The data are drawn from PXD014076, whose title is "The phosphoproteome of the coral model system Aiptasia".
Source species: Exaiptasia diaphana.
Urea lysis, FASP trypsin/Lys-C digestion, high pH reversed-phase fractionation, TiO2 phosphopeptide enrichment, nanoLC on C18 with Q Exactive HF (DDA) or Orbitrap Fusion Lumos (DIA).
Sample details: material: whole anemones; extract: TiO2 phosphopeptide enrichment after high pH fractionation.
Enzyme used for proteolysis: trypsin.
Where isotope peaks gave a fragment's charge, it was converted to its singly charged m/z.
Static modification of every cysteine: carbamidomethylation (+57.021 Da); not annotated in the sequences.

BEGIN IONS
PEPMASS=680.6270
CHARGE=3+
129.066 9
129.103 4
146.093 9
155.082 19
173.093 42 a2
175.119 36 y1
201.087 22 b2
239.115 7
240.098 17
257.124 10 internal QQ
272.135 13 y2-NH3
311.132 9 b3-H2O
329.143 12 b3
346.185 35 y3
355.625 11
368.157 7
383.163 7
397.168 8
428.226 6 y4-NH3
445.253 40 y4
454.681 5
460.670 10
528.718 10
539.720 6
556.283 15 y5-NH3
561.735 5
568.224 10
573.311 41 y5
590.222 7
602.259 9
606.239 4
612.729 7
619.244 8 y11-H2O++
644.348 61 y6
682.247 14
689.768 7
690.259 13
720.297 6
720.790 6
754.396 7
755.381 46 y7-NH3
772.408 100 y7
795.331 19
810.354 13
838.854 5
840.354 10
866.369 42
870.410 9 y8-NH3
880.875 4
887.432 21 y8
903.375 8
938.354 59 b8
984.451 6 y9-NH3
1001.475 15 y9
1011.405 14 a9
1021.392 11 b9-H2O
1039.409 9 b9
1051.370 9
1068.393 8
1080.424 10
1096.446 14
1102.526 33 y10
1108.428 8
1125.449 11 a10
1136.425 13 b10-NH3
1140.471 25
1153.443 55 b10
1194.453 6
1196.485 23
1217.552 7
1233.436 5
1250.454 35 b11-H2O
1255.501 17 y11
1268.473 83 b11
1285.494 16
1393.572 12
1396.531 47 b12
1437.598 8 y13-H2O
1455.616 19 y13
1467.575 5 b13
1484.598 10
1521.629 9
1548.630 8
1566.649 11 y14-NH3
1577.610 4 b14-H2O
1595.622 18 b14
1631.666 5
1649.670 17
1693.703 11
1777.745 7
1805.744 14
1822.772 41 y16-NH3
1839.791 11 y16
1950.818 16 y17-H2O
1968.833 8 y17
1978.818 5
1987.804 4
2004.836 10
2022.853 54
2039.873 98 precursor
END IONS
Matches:
* AEQQQSIDTNDQAQVGNR with a calcium ion in place of two protons (+37.947 Da) (unlocalised) (highly likely, 90%)
Source protein: Uncharacterized protein (A0A913X1R2); Taxon: Exaiptasia diaphana